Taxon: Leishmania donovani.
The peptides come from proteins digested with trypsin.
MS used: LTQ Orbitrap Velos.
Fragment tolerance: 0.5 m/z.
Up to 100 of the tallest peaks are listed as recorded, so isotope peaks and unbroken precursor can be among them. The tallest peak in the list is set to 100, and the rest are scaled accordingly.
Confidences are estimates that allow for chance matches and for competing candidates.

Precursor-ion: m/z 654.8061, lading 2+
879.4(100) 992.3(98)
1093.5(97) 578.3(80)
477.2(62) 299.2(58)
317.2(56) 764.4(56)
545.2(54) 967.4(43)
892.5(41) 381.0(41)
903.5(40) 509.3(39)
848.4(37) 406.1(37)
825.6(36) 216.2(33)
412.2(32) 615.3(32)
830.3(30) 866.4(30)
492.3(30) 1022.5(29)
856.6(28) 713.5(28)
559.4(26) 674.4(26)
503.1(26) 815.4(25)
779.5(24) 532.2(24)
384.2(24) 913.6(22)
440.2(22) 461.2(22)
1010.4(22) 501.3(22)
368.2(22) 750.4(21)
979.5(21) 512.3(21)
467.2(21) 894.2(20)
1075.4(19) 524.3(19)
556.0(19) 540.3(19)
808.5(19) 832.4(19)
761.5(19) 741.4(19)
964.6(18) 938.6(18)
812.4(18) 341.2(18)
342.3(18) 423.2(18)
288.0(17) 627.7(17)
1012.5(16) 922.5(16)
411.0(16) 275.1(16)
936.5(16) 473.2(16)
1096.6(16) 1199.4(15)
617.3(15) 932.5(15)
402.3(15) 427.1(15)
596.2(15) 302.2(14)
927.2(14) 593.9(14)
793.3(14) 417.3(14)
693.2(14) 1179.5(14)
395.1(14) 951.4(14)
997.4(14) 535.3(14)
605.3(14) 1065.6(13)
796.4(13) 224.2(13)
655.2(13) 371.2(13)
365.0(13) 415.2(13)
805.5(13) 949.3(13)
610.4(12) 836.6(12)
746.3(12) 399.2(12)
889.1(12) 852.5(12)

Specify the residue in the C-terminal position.
Arginine [R].

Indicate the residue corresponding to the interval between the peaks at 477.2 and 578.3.
The match is threonine (T): gap 101.1, residue mass 101.0.

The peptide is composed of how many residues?
11 residues.

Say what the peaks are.
406.1  y(3)+ +AC(cam)R
477.2  y(4)+ +A
578.3  y(5)+ +T
764.4  y(6)+ +W
879.4  y(7)+ +D
440.2  y(7)++
992.3  y(8)+ +I
1093.5  y(9)+ +T
216.2  b(2)+ +SQ
317.2  b(3)+ +T
545.2  b(5)+ +ID
832.4  b(7)+ +WT
903.5  b(8)+ +A
746.3  y(6)-H2O+
299.2  b(3)-H2O+
412.2  b(4)-H2O+
402.3  a(4)+

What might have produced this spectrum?
* SQTIDWTAAC(cam)R (confidence 99%)

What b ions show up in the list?
b2, b3, b5, b7 and b8.

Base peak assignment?
Peak m/z 879.4 -> y(7)+: the last 7 residues (DWTAACR), charge 1+.